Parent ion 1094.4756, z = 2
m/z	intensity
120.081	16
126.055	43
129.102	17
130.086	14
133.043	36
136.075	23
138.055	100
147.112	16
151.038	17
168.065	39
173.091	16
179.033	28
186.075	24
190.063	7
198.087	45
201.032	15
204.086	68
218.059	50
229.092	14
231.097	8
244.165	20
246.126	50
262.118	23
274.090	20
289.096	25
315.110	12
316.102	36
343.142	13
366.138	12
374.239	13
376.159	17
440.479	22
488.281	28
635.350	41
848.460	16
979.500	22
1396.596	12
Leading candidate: GC(cam)ATENTC(cam)SLDMNVFNNIK
Estimated confidence: 90%
PTMs: carbamidomethylation on C2 and carbamidomethylation on C8 | Theoretical neutral mass: 2186.9395 Da | Mass error: -1.3 ppm | Bonds covered: 8 of 18 | Protein: LY6/PLAUR domain containing 8 like 2 (Lypd8l2, D3ZFP5) | Residues the ladder does not order: G1-C2, T4-D11, N13-V14, N17-I18
Identified fragments: 147.112 y1, 374.239 y3, 488.281 y4, 635.350 y5, 848.460 y7, 979.500 y8, 218.059 b2, 289.096 b3, 129.102 y1-18, 130.086 y1-17, 190.063 a2, 376.159 internal FNN, 120.081 Imm-F, 133.043 Imm-C(cam)

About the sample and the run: Species: Rattus norvegicus. Proteins were subjected to digestion with trypsin.